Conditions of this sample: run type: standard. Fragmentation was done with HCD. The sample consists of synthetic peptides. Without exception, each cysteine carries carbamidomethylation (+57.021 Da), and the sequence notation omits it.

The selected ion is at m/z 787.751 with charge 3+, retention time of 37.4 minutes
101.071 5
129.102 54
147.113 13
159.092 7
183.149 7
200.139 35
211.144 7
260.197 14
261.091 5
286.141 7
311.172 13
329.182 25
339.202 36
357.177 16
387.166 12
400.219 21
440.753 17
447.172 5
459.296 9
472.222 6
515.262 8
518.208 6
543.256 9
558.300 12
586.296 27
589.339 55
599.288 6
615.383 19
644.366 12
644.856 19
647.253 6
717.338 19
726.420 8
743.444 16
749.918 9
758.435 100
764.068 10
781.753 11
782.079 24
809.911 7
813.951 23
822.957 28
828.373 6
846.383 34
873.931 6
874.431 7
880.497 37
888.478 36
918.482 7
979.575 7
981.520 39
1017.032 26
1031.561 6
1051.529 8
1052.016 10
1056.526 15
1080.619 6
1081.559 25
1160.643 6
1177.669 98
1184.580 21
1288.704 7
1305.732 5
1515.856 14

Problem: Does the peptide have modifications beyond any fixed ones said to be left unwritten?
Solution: No, there is none to report.

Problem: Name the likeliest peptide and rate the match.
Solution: AKEAWMEPLQPTVHQGVAQLK
Estimated confidence: high
Other candidates: none

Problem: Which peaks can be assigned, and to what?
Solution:
ion	m/z
immonium Q	101.07
y1-H2O	129.10
y1	147.11
immonium W	159.09
int(PL-CO)	183.15
b2	200.14
int(PL)	211.14
y2	260.20
int(ME)	261.09
b3-H2O	311.17
b3	329.18
int(PLQ)	339.20
int(EAW)	387.17
b4	400.22
y8++	440.75
int(WME)	447.17
y4	459.30
b8++	472.22
int(KEAW)	515.26
int(EAWM)	518.21
a5	558.30
b5	586.30
y11++	589.34
y6	615.38
y12-H2O++	644.37
y12-NH3++	644.86
b6	717.34
y7-NH3	726.42
y7	743.44
y14-NH3++	749.92
y14++	758.44
y20+++	764.07
parent-H2O+++	781.75
parent-NH3+++	782.08
b14++	809.91
y15-H2O++	813.95
y15++	822.96
b7-H2O	828.37
b7	846.38
b15++	873.93
b15++ iso1	874.43
y8	880.50
y16++	888.48
y9	979.58
y17++	981.52
y18++	1017.03
b19++	1051.53
b9	1056.53
y10	1080.62
y19++	1081.56
y11-NH3	1160.64
y11	1177.67
b10	1184.58
y12-NH3	1288.70
y12	1305.73
y14	1515.86